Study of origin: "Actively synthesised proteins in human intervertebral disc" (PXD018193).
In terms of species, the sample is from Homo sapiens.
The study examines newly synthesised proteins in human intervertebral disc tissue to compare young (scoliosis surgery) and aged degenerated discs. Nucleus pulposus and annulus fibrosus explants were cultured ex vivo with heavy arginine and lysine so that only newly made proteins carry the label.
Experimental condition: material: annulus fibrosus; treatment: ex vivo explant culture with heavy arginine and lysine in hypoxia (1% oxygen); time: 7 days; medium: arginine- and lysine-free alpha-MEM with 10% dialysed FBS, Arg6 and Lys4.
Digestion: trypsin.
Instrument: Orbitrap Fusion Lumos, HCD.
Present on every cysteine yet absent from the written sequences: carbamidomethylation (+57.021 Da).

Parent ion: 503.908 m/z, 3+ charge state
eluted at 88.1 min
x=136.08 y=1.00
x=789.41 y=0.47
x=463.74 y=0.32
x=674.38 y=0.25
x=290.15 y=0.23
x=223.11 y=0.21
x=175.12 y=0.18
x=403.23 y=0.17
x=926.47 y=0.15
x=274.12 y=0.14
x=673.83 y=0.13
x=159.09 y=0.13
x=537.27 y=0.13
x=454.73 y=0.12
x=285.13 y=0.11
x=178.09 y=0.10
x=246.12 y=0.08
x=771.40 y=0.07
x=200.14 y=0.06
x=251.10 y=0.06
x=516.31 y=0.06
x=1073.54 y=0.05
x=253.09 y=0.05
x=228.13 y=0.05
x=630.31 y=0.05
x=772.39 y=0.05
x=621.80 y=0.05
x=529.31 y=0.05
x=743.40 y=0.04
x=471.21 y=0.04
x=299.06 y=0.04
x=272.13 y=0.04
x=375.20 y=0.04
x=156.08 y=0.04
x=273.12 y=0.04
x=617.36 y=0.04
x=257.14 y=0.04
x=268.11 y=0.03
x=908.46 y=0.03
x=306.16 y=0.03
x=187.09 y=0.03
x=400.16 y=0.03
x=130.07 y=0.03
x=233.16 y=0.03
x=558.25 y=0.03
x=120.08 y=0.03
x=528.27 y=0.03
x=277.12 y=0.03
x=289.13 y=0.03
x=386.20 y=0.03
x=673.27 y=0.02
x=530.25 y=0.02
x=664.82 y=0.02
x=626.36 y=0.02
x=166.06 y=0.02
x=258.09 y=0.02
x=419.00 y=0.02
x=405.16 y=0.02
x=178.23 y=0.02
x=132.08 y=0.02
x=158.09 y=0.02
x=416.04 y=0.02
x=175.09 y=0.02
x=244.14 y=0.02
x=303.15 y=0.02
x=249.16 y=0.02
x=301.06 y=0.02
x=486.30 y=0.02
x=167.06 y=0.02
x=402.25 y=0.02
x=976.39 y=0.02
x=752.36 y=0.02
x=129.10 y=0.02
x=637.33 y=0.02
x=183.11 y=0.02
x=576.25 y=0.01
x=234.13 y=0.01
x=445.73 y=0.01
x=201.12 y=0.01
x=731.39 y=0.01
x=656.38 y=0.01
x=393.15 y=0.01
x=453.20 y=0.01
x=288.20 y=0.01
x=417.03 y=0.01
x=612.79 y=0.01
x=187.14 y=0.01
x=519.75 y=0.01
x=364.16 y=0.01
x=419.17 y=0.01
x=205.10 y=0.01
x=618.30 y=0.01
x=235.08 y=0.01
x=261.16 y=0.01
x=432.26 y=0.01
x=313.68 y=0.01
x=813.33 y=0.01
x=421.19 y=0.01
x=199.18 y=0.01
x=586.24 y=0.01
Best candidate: YSWFHN(deam)GTLLDR
Conf.: near certain
Calculated monoisotopic mass: 1508.7048 Da
Intensity explained: 78%
Bond coverage: 11 of 11
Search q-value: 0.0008
Protein match: Cartilage intermediate layer protein 2 (CILP2, Q8IUL8)
Position in protein: 324-335
Taxon: Homo sapiens
Ion assignments:
ion	m/z
imm. F	120.08
imm. Y	136.08
y1-NH3	158.09
imm. W	159.09
y1	175.12
a2	223.11
int SW-CO	246.12
b2	251.10
int HN(deam)	253.09
int FH-CO	257.14
y2-H2O	272.13
y2-NH3	273.12
int SW	274.12
int FH	285.13
y2	290.15
y3-NH3	386.20
int FHN(deam)	400.16
y3	403.23
b3-H2O	419.17
int SWF	421.19
y8-H2O++	454.73
y8++	463.74
int WFH	471.21
y4	516.31
y9-H2O++	528.27
y9++	537.27
int SWFH	558.25
int WFHN(deam)	586.24
y5	617.36
y10-NH3++	621.80
y10++	630.31
y6-H2O	656.38
y11-H2O++	664.82
y11++	673.83
y6	674.38
y7-H2O	771.40
y7-NH3	772.39
y7	789.41
y8-H2O	908.46
y8	926.47
b8-H2O	976.39
y9	1073.54